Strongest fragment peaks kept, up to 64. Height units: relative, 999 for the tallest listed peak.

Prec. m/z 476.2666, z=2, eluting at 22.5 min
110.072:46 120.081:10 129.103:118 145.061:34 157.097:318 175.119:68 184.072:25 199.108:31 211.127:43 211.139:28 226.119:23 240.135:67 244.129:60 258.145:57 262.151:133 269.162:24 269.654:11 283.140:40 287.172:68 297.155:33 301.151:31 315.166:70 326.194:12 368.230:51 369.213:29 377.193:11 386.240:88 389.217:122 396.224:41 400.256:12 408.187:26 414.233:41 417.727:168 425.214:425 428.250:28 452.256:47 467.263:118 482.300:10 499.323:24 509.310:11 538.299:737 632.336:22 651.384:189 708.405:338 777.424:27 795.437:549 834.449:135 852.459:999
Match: VGSGLLYSR
Probability correct: 0.99
PTMs: none
Molecular formula: C42H70N12O13
Explained intensity: 90%
Measured neutral mass: 950.519 Da
Residues the ladder does not order: none
Ion assignments: 129.103: a2+, 145.061: int GS, 157.097: b2+, 175.119: y1+, 226.119: b3-H2O+, 240.135: int SGL-H2O, 244.129: b3+, 258.145: int SGL, 262.151: y2+, 269.654: y4++, 283.140: b4-H2O+, 301.151: b4+, 315.166: int GSGL, 326.194: y5++, 386.240: a5+, 389.217: y7-H2O++, 396.224: b5-H2O+, 408.187: y3-NH3+, 414.233: b5+, 417.727: y8-H2O++, 425.214: y3+, 467.263: parent-H2O++, 509.310: b6-H2O+, 538.299: y4+, 651.384: y5+, 708.405: y6+, 795.437: y7+, 834.449: y8-H2O+, 852.459: y8+

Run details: Material from Homo sapiens was analysed. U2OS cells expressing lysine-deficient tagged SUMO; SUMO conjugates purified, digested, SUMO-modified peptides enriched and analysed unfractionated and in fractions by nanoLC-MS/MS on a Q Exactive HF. Peptides were produced with trypsin as the protease. Acquired with HCD fragmentation.